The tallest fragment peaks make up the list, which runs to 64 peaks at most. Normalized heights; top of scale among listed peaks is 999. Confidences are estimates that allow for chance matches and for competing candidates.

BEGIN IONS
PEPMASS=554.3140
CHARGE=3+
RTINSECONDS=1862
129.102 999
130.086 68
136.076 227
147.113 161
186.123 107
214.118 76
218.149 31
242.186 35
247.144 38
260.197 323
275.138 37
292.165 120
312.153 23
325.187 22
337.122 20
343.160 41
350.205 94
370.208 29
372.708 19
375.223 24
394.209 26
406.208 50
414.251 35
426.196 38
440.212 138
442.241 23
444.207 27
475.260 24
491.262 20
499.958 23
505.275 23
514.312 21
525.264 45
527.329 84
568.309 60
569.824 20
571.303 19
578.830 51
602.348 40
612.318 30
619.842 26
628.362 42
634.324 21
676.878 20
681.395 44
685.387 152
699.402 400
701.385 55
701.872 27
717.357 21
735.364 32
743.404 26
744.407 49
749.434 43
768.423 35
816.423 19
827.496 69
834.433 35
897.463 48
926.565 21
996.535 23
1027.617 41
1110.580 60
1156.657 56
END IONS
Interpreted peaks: y_1 = 147.11, y_2 = 260.20, y_3 = 375.22, y_6 = 602.35, y_7 = 699.40, y_7++ = 350.21, y_8 = 827.50, y_8++ = 414.25, y_9 = 926.57, y_10 = 1027.62, y_10++ = 514.31, y_11 = 1156.66, y_11++ = 578.83, y_12++ = 628.36, y_13++ = 685.39, y_14++ = 749.43, y_14+++ = 499.96, b_2 = 292.17, b_3 = 406.21, b_4 = 505.28, b_5 = 634.32, b_6 = 735.36, b_7 = 834.43, y_1-H2O = 129.10, y_1-NH3 = 130.09, y_2-H2O = 242.19, y_7-H2O = 681.40, y_11-H2O++ = 569.82, y_13-NH3++ = 676.88, b_2-NH3 = 275.14, b_6-H2O = 717.36, b_7-H2O = 816.42, internal NV-CO = 186.12, internal NV = 214.12, internal PGGL = 325.19, internal NVE = 343.16, internal PGGLD = 440.21, internal NVET = 444.21, imm(Y) = 136.08
Matches:
  YKNVETVKPGGLDLK	0.99
Modified residues: none | Chemical formula: C75H125N19O23 | Precursor error: +0.4 ppm | Backbone bonds with an ion: 12 of 14 | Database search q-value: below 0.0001 | Measured neutral mass: 1659.920 Da | Order not shown by the fragments: G10-L12

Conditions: The sample was obtained from Maribacter sp. MAR_2009_72. Sample details: strain: MAR_2009_72 (DSM 29384); material: cells; medium: HaHa_100V with 0.3 g/L casamino acids; treatment: galactose; dose: 2 g/L; time: harvest at OD600 0.25. The peptides result from digestion with trypsin. The mass spectrometer used was Q Exactive HF, with HCD as the fragmentation method.